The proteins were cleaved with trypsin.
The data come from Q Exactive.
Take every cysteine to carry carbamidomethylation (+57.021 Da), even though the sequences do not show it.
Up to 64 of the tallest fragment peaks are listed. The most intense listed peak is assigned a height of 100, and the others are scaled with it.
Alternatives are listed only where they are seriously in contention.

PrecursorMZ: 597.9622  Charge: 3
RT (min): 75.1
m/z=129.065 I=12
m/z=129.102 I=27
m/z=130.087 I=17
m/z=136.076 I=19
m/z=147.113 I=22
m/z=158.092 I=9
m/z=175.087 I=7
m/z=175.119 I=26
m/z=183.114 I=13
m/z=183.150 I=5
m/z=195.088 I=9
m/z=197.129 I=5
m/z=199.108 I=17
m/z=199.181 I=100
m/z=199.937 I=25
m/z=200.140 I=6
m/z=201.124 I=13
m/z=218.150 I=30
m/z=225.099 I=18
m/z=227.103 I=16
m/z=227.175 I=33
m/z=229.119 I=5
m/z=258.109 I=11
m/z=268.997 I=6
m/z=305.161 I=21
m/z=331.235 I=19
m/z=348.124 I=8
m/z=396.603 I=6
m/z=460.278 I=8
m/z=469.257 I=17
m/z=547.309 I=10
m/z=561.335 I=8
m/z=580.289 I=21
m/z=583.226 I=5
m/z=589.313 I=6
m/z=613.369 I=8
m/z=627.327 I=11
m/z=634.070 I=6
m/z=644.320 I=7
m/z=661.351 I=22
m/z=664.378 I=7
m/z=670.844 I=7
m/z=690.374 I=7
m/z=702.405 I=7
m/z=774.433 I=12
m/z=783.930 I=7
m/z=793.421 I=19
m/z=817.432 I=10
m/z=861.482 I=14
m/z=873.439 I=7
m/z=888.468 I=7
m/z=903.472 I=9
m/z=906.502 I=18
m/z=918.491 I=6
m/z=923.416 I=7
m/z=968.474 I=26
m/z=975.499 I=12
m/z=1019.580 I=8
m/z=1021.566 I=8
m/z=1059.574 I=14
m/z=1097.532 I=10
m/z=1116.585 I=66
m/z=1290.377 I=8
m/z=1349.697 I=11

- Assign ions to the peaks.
  147.113 is y1 +K | 218.150 is y2 +A | 331.235 is y3 +L | 460.278 is y4 +E | 589.313 is y5 +E | 702.405 is y6 +L | 817.432 is y7 +D | 888.468 is y8 +A | 975.499 is y9 +S | 129.065 is b2 +GA | 258.109 is b3 +E | 129.102 is y1-H2O | 130.087 is y1-NH3 | 200.140 is y2-H2O | 201.124 is y2-NH3

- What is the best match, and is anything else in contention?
  GAEVTMDISADLEELAK (confidence 99%)

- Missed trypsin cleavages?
  No site was missed.

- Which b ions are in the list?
  b2 and b3.

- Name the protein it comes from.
  Pseudouridine-5'-phosphate glycosidase (yeiN, A0A0B7GQT0, Treponema phagedenis), residues 136 to 152.

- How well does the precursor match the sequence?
  That is an error of +2.2 ppm, since the calculated m/z is 597.9609.